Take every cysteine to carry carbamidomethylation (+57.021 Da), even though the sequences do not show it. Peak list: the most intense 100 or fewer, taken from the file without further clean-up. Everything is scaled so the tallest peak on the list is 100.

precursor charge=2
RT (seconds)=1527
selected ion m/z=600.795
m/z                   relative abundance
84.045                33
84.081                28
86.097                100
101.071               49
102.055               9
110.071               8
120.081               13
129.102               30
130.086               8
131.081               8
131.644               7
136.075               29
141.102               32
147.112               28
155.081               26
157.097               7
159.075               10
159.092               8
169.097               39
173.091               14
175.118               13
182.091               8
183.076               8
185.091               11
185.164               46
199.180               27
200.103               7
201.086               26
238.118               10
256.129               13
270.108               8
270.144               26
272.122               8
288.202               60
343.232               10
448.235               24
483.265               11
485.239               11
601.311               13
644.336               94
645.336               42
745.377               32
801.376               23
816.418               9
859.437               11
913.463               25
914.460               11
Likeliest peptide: EASPATPSGDLR
Match confidence: near certain
Mods: none
Formula: C49H81N15O20
Bonds covered: 7 of 11
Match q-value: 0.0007
Species: Phaeocystis antarctica
Assigned peaks: 84.045 (imm E-H2O), 86.097 (imm L/I), 102.055 (a1), 131.081 (internal AS-CO), 141.102 (internal PA-CO), 157.097 (internal SP-CO), 159.075 (internal AS), 169.097 (internal PA), 173.091 (a2), 175.118 (y1), 183.076 (b2-H2O), 185.091 (internal SP), 201.086 (b2), 238.118 (internal ASP-H2O), 256.129 (internal ASP), 270.108 (b3-H2O), 270.144 (internal PAT), 288.202 (y2), 448.235 (y9-H2O²⁺), 644.336 (y6), 645.336 (y6 iso1), 745.377 (y7), 816.418 (y8), 913.463 (y9), 914.460 (y9 iso1)

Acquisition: The sample originates from Phaeocystis antarctica. The digestion used trypsin. Tandem mass spectra were obtained on Q Exactive.